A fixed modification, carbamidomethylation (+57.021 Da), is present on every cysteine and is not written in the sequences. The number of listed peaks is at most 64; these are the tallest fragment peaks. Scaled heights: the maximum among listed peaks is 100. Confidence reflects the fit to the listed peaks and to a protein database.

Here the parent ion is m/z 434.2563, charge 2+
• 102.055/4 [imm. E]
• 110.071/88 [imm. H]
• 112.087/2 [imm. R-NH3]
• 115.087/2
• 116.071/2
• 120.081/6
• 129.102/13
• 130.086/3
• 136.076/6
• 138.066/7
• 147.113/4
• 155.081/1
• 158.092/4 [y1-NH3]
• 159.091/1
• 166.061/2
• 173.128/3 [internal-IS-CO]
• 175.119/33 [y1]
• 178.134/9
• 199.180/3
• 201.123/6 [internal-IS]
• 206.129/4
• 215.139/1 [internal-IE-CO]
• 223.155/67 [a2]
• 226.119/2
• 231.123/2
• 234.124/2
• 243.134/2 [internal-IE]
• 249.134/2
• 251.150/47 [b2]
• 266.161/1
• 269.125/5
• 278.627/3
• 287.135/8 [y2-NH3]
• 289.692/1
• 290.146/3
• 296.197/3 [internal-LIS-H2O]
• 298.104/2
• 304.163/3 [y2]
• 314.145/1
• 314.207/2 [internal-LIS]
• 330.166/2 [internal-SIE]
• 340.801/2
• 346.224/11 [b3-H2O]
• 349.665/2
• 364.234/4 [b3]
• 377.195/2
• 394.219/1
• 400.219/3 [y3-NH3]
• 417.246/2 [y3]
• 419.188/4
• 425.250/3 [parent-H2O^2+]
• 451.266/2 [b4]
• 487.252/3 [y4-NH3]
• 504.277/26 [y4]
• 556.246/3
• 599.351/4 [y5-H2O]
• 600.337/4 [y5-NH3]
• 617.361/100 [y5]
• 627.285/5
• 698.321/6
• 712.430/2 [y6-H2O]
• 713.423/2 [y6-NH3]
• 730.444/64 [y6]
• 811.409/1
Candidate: HLISIER
Est. probability: 98%
Chemical formula: C38H66N12O11
Calculated monoisotopic mass: 866.4974 Da
Error: +0.7 ppm
Explained intensity: 81%
Bonds covered: 6 of 6
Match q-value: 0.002
Precursor neutral mass: 866.498 Da
Order not shown by the fragments: none

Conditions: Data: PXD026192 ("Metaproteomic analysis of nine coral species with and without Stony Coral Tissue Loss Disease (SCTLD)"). Enzyme: trypsin. Instrument used: Orbitrap Fusion Lumos.